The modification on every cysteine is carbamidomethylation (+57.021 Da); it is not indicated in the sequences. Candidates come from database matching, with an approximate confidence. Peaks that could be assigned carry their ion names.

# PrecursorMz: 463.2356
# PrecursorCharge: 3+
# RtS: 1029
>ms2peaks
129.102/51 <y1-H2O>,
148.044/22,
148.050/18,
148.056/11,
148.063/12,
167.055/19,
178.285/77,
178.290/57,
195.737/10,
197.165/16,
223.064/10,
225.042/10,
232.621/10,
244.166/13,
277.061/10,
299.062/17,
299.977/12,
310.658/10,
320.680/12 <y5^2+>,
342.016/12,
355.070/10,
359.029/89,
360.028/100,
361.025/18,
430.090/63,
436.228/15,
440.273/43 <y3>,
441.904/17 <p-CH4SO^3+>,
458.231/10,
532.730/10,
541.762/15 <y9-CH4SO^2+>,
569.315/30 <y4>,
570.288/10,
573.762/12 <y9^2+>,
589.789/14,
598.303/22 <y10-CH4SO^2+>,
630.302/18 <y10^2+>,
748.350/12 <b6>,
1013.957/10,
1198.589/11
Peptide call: KLNM(+15.99)MNAEHRK 45%; KLNMM(+15.99)NAEHRK 45%
Protein: Probable Fe(2+)-trafficking protein (yggX, P0A8P4); Location: 54-64; Observed mass: 1386.685 Da

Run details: Sample species: Escherichia coli. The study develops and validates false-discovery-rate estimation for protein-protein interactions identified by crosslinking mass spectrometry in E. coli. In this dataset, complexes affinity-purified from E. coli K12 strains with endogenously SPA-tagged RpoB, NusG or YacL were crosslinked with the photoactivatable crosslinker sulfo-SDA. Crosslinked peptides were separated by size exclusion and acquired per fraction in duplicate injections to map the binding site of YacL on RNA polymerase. Sample details: run type: fraction series; strain: K12; material: affinity pull-down eluate from cell lysate; genotype: SPA-tagged rpoB; treatment: anti-FLAG pull-down, bait RpoB; extract: sulfo-SDA crosslinked tryptic peptides, peptide size exclusion fraction; fraction: SEC fraction 11. The protease here was trypsin. Which instrument? Orbitrap Fusion Lumos.